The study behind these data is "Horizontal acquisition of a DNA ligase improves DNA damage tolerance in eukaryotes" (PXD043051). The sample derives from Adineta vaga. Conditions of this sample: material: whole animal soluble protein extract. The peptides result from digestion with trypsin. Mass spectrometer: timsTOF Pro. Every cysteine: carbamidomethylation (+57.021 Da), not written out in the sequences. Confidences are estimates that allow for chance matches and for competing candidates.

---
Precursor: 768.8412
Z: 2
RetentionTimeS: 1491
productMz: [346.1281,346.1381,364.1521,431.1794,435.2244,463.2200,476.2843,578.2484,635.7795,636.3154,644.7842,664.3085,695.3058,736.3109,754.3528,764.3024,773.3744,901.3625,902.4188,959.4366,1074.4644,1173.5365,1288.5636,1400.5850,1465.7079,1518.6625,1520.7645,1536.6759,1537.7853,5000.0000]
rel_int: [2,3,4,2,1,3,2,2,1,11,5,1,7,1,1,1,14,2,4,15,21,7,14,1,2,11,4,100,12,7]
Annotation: {"y4": 476.2843, "y5": 636.3154, "y6": 773.3744, "y7": 902.4188, "y8": 959.4366, "y9": 1074.4644, "y10": 1173.5365, "y11": 1288.5636, "y11²⁺": 644.7842, "y12²⁺": 695.3058, "b3": 364.1521, "b4": 463.2200, "b5": 578.2484, "b8": 901.3625, "y11-H2O²⁺": 635.7795, "b3-H2O": 346.1381, "a4": 435.2244, "precursor": 1536.6759, "internal TDVD": 431.1794}
Interpretation: FTDVDGEHCSITR
Estimated probability: 0.99
Modifications: only the fixed ones; Theoretical neutral mass: 1535.6675 Da; Precursor error: +0.3 ppm; Share of listed intensity explained: 83%; Cleavages seen: 9 of 12; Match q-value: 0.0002; Precursor neutral mass: 1535.668 Da